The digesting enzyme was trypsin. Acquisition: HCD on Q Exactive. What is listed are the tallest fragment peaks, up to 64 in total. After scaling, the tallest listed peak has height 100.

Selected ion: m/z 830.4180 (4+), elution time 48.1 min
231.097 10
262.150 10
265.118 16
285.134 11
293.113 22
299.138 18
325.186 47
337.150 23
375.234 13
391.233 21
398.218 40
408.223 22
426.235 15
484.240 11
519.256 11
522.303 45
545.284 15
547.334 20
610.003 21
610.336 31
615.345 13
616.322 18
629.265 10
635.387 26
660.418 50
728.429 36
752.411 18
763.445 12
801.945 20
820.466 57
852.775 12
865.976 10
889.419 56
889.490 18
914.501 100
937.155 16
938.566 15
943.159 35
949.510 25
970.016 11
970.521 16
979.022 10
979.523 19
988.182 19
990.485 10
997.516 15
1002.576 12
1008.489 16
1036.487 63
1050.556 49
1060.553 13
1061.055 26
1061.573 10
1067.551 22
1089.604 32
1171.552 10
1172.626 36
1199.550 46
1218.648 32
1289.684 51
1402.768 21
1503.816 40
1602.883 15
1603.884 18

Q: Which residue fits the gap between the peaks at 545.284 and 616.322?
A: They sit 71.038 apart, and that matches alanine (A) (residue mass 71.037).

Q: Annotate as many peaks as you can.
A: 391.23 (y3 +PFK), 547.33 (y4 +R), 660.42 (y5 +I), 889.49 (y7 +ND), 1002.58 (y8 +L), 1089.60 (y9 +S), 1218.65 (y10 +E), 1289.68 (y11 +A), 1402.77 (y12 +L), 1503.82 (y13 +T), 752.41 (y13^2+), 1602.88 (y14 +V), 801.95 (y14^2+), 865.98 (y15^2+ +Q), 914.50 (y16^2+ +P), 610.00 (y16^3+), 979.02 (y17^2+ +E), 1060.55 (y18^2+ +Y), 398.22 (b3 +FLH), 545.28 (b4 +F), 616.32 (b5 +A), 889.42 (b8 +GTD), 1036.49 (b9 +F), 1199.55 (b10 +Y), 970.02 (y17-H2O^2+), 1008.49 (a9), 1171.55 (a10), 265.12 (internal-YE-CO), 285.13 (internal-HF), 293.11 (internal-YE), 325.19 (internal-PQV), 426.24 (internal-PQVT), 610.34 (y16^3+ isotope), 970.52 (y17-H2O^2+ isotope), 979.52 (y17^2+ isotope), 1061.06 (y18^2+ isotope), 1603.88 (y14 isotope)

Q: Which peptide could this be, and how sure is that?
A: FLHFAGTDFYYEPQVTLAESLNDIRPFK
Conf.: 99%

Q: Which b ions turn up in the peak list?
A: b3, b4, b5, b8, b9 and b10.

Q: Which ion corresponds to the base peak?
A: The ion y16^2+ gives the peak at m/z 914.501; it corresponds to the last 16 residues (PQVTLAESLNDIRPFK), charge 2+.

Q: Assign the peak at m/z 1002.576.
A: The annotation at m/z 1002.576 is y8, which stands for the last 8 residues (LNDIRPFK), charge 1+.

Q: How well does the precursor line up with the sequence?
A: A theoretical m/z of 830.4172 puts the error at +1.0 ppm.